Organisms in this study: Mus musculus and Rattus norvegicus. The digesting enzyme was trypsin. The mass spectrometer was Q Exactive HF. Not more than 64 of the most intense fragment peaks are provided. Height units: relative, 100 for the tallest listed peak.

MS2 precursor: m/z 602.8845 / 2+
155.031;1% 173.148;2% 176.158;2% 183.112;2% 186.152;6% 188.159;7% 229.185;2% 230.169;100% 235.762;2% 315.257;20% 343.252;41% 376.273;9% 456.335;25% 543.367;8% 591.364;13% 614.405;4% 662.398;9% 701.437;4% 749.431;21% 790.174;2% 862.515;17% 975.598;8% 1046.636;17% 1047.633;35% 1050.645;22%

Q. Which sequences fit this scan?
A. (+229.16)-LLSASQK(+229.16)
Conf.: 99%
Other possibilities: none

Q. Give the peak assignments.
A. 376.273 y1 | 591.364 y3 | 662.398 y4 | 749.431 y5 | 862.515 y6 | 343.252 b1 | 456.335 b2 | 543.367 b3 | 614.405 b4 | 701.437 b5 | 315.257 a1 | 230.169 whole tag

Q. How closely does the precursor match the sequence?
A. Theory gives m/z 602.8869; the error is then -4.0 ppm.